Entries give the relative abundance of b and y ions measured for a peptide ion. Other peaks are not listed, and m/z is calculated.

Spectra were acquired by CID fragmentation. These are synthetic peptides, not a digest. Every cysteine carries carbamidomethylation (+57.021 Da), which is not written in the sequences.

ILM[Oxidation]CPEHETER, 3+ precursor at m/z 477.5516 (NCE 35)
175.12: 0.01 "y(1)"
203.11: 0.01 "y(3)++"
227.18: 0.08 "b(2)"
267.63: 0.01 "y(4)++"
304.16: 0.01 "y(2)"
336.16: 0.01 "y(5)++"
374.21: 0.02 "b(3)"
405.21: 0.02 "y(3)"
449.20: 0.04 "b(7)++"
449.21: 0.04 "y(7)++"
513.72: 0.01 "b(8)++"
529.22: 0.17 "y(8)++"
534.24: 0.02 "b(4)"
534.25: 0.02 "y(4)"
564.25: 0.01 "b(9)++"
602.74: 1.00 "y(9)++"
628.77: 0.01 "b(10)++"
631.29: 0.01 "b(5)"
659.28: 0.18 "y(10)++"
671.31: 0.01 "y(5)"
760.34: 0.01 "b(6)"
800.35: 0.01 "y(6)"
897.40: 0.02 "b(7)"
897.41: 0.02 "y(7)"
1057.44: 0.01 "y(8)"

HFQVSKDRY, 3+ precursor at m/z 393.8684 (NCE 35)
143.07: 0.01 "b(2)++"
182.08: 0.02 "y(1)"
207.10: 0.02 "b(3)++"
227.11: 0.01 "y(3)++"
285.13: 0.19 "b(2)"
291.16: 0.06 "y(4)++"
300.15: 0.09 "b(5)++"
334.67: 0.16 "y(5)++"
338.18: 0.16 "y(2)"
364.20: 0.01 "b(6)++"
384.21: 0.04 "y(6)++"
413.19: 0.30 "b(3)"
421.71: 0.10 "b(7)++"
448.24: 0.09 "y(7)++"
453.21: 0.47 "y(3)"
499.76: 0.05 "b(8)++"
512.26: 0.29 "b(4)"
521.77: 1.00 "y(8)++"
581.30: 0.40 "y(4)"
599.29: 0.07 "b(5)"
668.34: 0.27 "y(5)"
727.39: 0.01 "b(6)"
767.40: 0.07 "y(6)"
842.42: 0.01 "b(7)"
895.46: 0.01 "y(7)"

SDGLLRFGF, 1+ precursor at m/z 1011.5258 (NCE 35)
370.18: 0.01 "y(3)"
373.17: 0.01 "b(4)"
486.26: 0.01 "b(5)"
526.28: 0.01 "y(4)"
639.36: 0.01 "y(5)"
642.36: 0.04 "b(6)"
752.45: 0.01 "y(6)"
789.43: 0.06 "b(7)"
809.47: 1.00 "y(7)"
846.45: 0.05 "b(8)"
924.49: 0.01 "y(8)"

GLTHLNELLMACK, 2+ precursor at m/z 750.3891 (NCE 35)
272.16: 0.03 "b(3)"
307.14: 0.12 "y(2)"
368.20: 0.02 "y(6)++"
378.18: 0.19 "y(3)"
383.20: 0.02 "b(7)++"
409.22: 0.10 "b(4)"
496.28: 0.03 "b(9)++"
509.22: 0.25 "y(4)"
522.30: 0.27 "b(5)"
546.28: 0.14 "y(9)++"
597.32: 0.05 "b(11)++"
614.81: 1.00 "y(10)++"
622.31: 0.22 "y(5)"
636.35: 0.41 "b(6)"
665.34: 0.55 "y(11)++"
721.88: 0.43 "y(12)++"
735.39: 0.26 "y(6)"
765.39: 0.08 "b(7)"
864.43: 0.14 "y(7)"
878.47: 0.18 "b(8)"
978.47: 0.59 "y(8)"
991.56: 0.33 "b(9)"
1091.56: 0.40 "y(9)"
1122.60: 0.22 "b(10)"
1193.63: 0.23 "b(11)"
1228.62: 0.07 "y(10)"
1329.67: 0.02 "y(11)"
1353.67: 0.10 "b(12)"

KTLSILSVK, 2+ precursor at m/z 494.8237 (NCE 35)
147.11: 0.07 "y(1)"
215.64: 0.04 "b(4)++"
230.15: 0.07 "b(2)"
246.18: 0.05 "y(2)"
272.18: 0.01 "b(5)++"
280.19: 0.01 "y(5)++"
333.21: 0.11 "y(3)"
343.23: 0.04 "b(3)"
372.24: 0.05 "b(7)++"
380.25: 0.11 "y(7)++"
421.77: 0.08 "b(8)++"
430.27: 0.13 "b(4)"
430.78: 0.13 "y(8)++"
446.30: 0.30 "y(4)"
543.35: 0.13 "b(5)"
559.38: 0.15 "y(5)"
646.41: 0.22 "y(6)"
656.43: 0.10 "b(6)"
743.47: 0.07 "b(7)"
759.50: 0.71 "y(7)"
842.53: 0.33 "b(8)"
860.55: 1.00 "y(8)"

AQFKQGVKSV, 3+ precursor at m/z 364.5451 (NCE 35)
118.09: 0.01 "y(1)"
167.11: 0.01 "y(3)++"
200.10: 0.14 "b(2)"
205.12: 0.01 "y(2)"
216.64: 0.01 "y(4)++"
238.14: 0.01 "b(4)++"
245.16: 0.01 "y(5)++"
302.17: 0.01 "b(5)++"
309.18: 0.01 "y(6)++"
330.68: 0.01 "b(6)++"
333.21: 0.01 "y(3)"
347.17: 0.02 "b(3)"
373.23: 0.02 "y(7)++"
380.21: 0.01 "b(7)++"
432.28: 0.01 "y(4)"
444.26: 0.01 "b(8)++"
446.77: 1.00 "y(8)++"
475.27: 0.02 "b(4)"
487.77: 0.01 "b(9)++"
489.30: 0.05 "y(5)"
510.80: 0.04 "y(9)++"
603.32: 0.01 "b(5)"
617.36: 0.01 "y(6)"
660.35: 0.01 "b(6)"
759.41: 0.01 "b(7)"

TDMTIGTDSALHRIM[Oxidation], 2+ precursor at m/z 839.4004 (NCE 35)
279.14: 0.03 "y(2)"
348.12: 0.05 "b(3)"
422.23: 0.02 "y(7)++"
435.24: 0.25 "y(3)"
449.17: 0.10 "b(4)"
479.74: 0.01 "y(8)++"
530.27: 0.03 "y(9)++"
558.78: 0.24 "y(10)++"
562.25: 0.09 "b(5)"
572.30: 0.53 "y(4)"
615.32: 0.15 "y(11)++"
619.28: 0.05 "b(6)"
622.28: 0.03 "b(12)++"
665.84: 0.13 "y(12)++"
685.38: 0.21 "y(5)"
700.34: 0.44 "b(13)++"
720.32: 0.04 "b(7)"
731.36: 0.90 "y(13)++"
756.42: 0.88 "y(6)"
756.88: 0.88 "b(14)++"
843.45: 0.13 "y(7)"
922.38: 0.02 "b(9)"
958.48: 0.24 "y(8)"
993.42: 0.04 "b(10)"
1059.53: 0.20 "y(9)"
1106.50: 0.13 "b(11)"
1116.55: 1.00 "y(10)"
1229.63: 0.18 "y(11)"
1243.56: 0.26 "b(12)"
1330.68: 0.04 "y(12)"
1399.66: 0.12 "b(13)"
1461.72: 0.01 "y(13)"
1512.75: 0.21 "b(14)"
1576.75: 0.01 "y(14)"

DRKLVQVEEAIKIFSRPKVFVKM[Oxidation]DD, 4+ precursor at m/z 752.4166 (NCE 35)
247.49: 0.02 "b(6)+++"
249.07: 0.02 "y(2)"
257.16: 0.01 "b(4)++"
272.14: 0.03 "b(2)"
306.70: 0.02 "b(5)++"
312.14: 0.02 "y(5)++"
333.17: 0.02 "y(8)+++"
365.52: 0.01 "y(9)+++"
390.22: 0.02 "b(10)+++"
396.11: 0.12 "y(3)"
400.23: 0.04 "b(3)"
417.56: 0.02 "y(10)+++"
420.26: 0.05 "b(7)++"
427.91: 0.02 "b(11)+++"
435.21: 0.03 "y(7)++"
446.57: 0.01 "y(11)+++"
484.78: 0.06 "b(8)++"
495.59: 0.02 "y(12)+++"
499.25: 0.02 "y(8)++"
508.30: 0.04 "b(13)+++"
513.31: 0.05 "b(4)"
524.20: 0.12 "y(4)"
533.29: 0.04 "y(13)+++"
549.30: 0.13 "b(9)++"
557.33: 0.04 "b(14)+++"
575.98: 0.15 "y(14)+++"
584.82: 0.33 "b(10)++"
586.34: 0.06 "b(15)+++"
612.38: 0.15 "b(5)"
623.27: 0.08 "y(5)"
637.36: 0.20 "y(16)+++"
638.37: 0.28 "b(16)+++"
641.36: 0.23 "b(11)++"
669.35: 0.24 "y(11)++"
670.72: 0.20 "b(17)+++"
680.37: 0.35 "y(17)+++"
705.41: 0.31 "b(12)++"
713.42: 0.19 "b(18)+++"
740.44: 0.37 "b(6)"
742.88: 0.66 "y(12)++"
746.44: 0.02 "b(19)+++"
756.41: 0.02 "y(19)+++"
761.95: 0.11 "b(13)++"
770.34: 0.09 "y(6)"
795.47: 0.13 "b(20)+++"
799.42: 0.83 "y(13)++"
835.49: 0.07 "b(14)++"
839.51: 0.15 "b(7)"
863.47: 0.56 "y(14)++"
869.41: 0.13 "y(7)"
869.81: 0.13 "y(22)+++"
871.19: 1.00 "b(22)+++"
879.00: 0.09 "b(15)++"
920.01: 0.11 "y(15)++"
920.20: 0.11 "b(23)+++"
955.53: 0.34 "y(16)++"
958.54: 0.06 "b(24)+++"
964.54: 0.05 "y(24)+++"
968.55: 0.33 "b(8)"
997.50: 0.02 "y(8)"
1005.58: 0.04 "b(17)++"
1020.05: 0.16 "y(17)++"
1069.63: 0.04 "b(18)++"
1084.57: 0.16 "y(18)++"
1094.56: 0.08 "y(9)"
1097.59: 0.15 "b(9)"
1119.16: 0.01 "b(19)++"
1134.11: 0.08 "y(19)++"
1168.63: 0.10 "b(10)"
1192.69: 0.01 "b(20)++"
1247.67: 0.01 "y(21)++"
1250.66: 0.01 "y(10)"
1281.72: 0.14 "b(11)"
1304.21: 0.01 "y(22)++"
1409.81: 0.01 "b(12)"
1446.31: 0.01 "y(24)++"
1484.76: 0.01 "y(12)"
1597.84: 0.01 "y(13)"

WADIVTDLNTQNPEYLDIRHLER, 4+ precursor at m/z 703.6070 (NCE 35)
258.12: 0.19 "b(2)"
275.17: 0.01 "y(6)+++"
304.16: 0.01 "y(2)"
351.21: 0.01 "y(8)+++"
373.15: 0.17 "b(3)"
412.25: 0.20 "y(6)++"
417.25: 0.03 "y(3)"
448.57: 0.02 "y(10)+++"
480.92: 0.24 "y(11)+++"
486.23: 0.23 "b(4)"
518.94: 0.12 "y(12)+++"
526.30: 0.10 "y(8)++"
554.30: 0.04 "y(4)"
561.63: 0.14 "y(13)+++"
585.30: 0.28 "b(5)"
595.31: 0.16 "y(14)+++"
607.84: 0.08 "y(9)++"
633.32: 0.20 "y(15)+++"
671.02: 0.29 "y(16)+++"
672.36: 0.39 "y(10)++"
686.35: 0.81 "b(6)"
710.41: 0.04 "y(5)"
720.88: 1.00 "y(11)++"
743.04: 0.30 "y(18)+++"
776.06: 0.53 "y(19)+++"
777.90: 0.94 "y(12)++"
799.06: 0.08 "b(20)+++"
801.38: 0.36 "b(7)"
823.49: 0.09 "y(6)"
841.93: 0.77 "y(13)++"
875.78: 0.37 "y(22)+++"
892.46: 0.54 "y(14)++"
914.46: 0.22 "b(8)"
938.52: 0.09 "y(7)"
949.48: 0.67 "y(15)++"
1006.02: 0.07 "y(16)++"
1028.50: 0.11 "b(9)"
1063.53: 0.08 "y(17)++"
1114.06: 0.04 "y(18)++"
1129.55: 0.06 "b(10)"
1129.56: 0.06 "b(19)++"
1163.59: 0.03 "y(19)++"
1220.14: 0.02 "y(20)++"
1257.61: 0.03 "b(11)"
1277.65: 0.01 "y(21)++"
1371.65: 0.03 "b(12)"

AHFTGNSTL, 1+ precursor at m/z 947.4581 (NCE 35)
356.17: 0.20 "b(3)"
434.22: 0.02 "y(4)"
457.22: 0.23 "b(4)"
514.24: 0.18 "b(5)"
592.29: 0.30 "y(6)"
628.28: 0.62 "b(6)"
715.32: 0.69 "b(7)"
739.36: 0.75 "y(7)"
816.36: 1.00 "b(8)"
876.42: 0.11 "y(8)"

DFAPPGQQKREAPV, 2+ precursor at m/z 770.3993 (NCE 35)
215.14: 0.01 "y(2)"
263.10: 0.02 "b(2)"
286.18: 0.01 "y(3)"
334.14: 0.01 "b(3)"
414.24: 0.01 "y(7)++"
415.22: 0.01 "y(4)"
431.19: 0.01 "b(4)"
478.27: 0.01 "y(8)++"
485.24: 0.01 "b(9)++"
506.78: 0.02 "y(9)++"
528.25: 0.01 "b(5)"
555.31: 0.08 "y(10)++"
563.29: 0.01 "b(10)++"
571.32: 0.03 "y(5)"
603.83: 1.00 "y(11)++"
627.81: 0.01 "b(11)++"
639.35: 0.08 "y(12)++"
663.33: 0.09 "b(12)++"
699.41: 0.02 "y(6)"
711.86: 0.02 "b(13)++"
712.89: 0.25 "y(13)++"
713.33: 0.25 "b(7)"
827.47: 0.02 "y(7)"
841.38: 0.01 "b(8)"
955.53: 0.01 "y(8)"
969.48: 0.01 "b(9)"
1012.55: 0.02 "y(9)"
1109.61: 0.09 "y(10)"
1125.58: 0.01 "b(10)"
1206.66: 0.08 "y(11)"
1254.62: 0.01 "b(11)"
1277.70: 0.01 "y(12)"
1325.66: 0.04 "b(12)"
1424.76: 0.01 "y(13)"